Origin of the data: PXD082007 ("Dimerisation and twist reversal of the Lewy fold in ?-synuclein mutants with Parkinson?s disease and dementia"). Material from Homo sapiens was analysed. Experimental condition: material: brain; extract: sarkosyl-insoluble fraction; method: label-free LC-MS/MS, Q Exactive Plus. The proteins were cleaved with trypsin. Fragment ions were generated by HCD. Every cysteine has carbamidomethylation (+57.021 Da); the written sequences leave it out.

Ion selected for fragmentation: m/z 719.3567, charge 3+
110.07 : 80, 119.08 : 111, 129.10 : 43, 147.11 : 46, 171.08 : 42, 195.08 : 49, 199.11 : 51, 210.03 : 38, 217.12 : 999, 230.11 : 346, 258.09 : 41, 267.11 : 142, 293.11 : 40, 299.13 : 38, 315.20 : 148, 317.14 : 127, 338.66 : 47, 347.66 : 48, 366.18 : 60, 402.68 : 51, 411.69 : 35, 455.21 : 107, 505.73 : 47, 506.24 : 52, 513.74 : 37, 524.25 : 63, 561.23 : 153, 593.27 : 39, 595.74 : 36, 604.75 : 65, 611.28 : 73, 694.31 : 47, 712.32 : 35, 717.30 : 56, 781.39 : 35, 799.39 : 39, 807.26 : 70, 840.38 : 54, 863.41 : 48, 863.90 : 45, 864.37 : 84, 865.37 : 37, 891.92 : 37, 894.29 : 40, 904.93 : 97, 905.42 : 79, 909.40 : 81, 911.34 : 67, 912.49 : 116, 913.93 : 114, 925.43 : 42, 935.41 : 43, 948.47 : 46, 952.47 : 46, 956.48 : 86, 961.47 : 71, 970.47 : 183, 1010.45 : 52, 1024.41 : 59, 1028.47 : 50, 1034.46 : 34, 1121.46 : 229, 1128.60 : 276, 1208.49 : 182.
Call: HEVSASTQSTPASSRAQTLPT (0.99)
Modifications: none
Molecular formula: C88H146N28O35
Monoisotopic mass: 2155.0505 Da
Protein: Spectrin beta chain, non-erythrocytic 1 (SPTBN1, Q01082)
Species: Homo sapiens
Residues whose order the peaks leave open: H1-E2, S4-A5, S9-T10, P11-Q17, P20-T21
Peak annotations: 110.07 (imm. H), 199.11 (y(2)-H2O), 217.12 (y(2)), 230.11 (internal TQ), 267.11 (b(2)), 299.13 (internal STQ-H2O), 317.14 (internal STQ), 347.66 (b(7)-H2O²⁺), 366.18 (b(3)), 411.69 (b(8)-H2O²⁺), 455.21 (b(9)-H2O²⁺), 505.73 (b(10)-H2O²⁺), 506.24 (b(5)-H2O), 524.25 (b(5)), 593.27 (b(6)-H2O), 611.28 (b(6)), 694.31 (b(7)-H2O), 712.32 (b(7)), 840.38 (b(8)), 863.41 (b(17)²⁺), 904.93 (b(18)-H2O²⁺), 905.42 (b(18)-NH3²⁺), 909.40 (b(9)-H2O), 913.93 (b(18)²⁺), 961.47 (b(19)-H2O²⁺), 970.47 (b(19)²⁺), 1010.45 (b(10)-H2O), 1028.47 (b(10)), 1128.60 (y(11))